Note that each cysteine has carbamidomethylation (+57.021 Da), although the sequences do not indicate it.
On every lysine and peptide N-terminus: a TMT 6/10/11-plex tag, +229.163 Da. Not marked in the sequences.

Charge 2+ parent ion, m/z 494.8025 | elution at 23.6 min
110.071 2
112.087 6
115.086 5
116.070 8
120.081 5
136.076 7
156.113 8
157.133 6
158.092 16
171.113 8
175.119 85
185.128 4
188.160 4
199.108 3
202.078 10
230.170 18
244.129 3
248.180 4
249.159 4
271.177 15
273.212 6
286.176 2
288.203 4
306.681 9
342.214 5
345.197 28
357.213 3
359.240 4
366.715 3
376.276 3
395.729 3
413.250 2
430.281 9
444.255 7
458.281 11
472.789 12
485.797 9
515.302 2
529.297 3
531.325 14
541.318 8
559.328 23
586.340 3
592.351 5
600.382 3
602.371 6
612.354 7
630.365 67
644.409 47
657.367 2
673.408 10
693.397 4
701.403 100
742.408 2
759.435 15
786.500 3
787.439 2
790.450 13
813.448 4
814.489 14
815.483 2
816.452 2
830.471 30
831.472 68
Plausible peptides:
* DITAAIR (low)
* DITAALR (low)
Measured neutral mass: 987.590 Da
Fragment annotation for the leading candidate: 112.087 [imm R-NH3], 157.133 [AI-CO internal], 158.092 [y1-NH3], 175.119 [y1], 185.128 [AI internal], 230.170 [cleaved tag], 244.129 [TAA internal], 271.177 [y2-NH3], 286.176 [ITA internal], 288.203 [y2], 342.214 [y3-NH3], 345.197 [b1], 357.213 [ITAA internal], 359.240 [y3], 413.250 [y4-NH3], 430.281 [y4], 458.281 [b2], 485.797 [p-H2O^2+], 531.325 [y5], 541.318 [b3-H2O], 559.328 [b3], 602.371 [a4], 612.354 [b4-H2O], 630.365 [b4], 644.409 [y6], 673.408 [a5], 701.403 [b5], 814.489 [b6]

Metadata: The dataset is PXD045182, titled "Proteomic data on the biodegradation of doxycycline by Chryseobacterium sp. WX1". Source organism: Chryseobacterium sp. P567. Digestion enzyme: trypsin. The mass spectrometer used was Orbitrap Exploris 480, with HCD as the fragmentation method.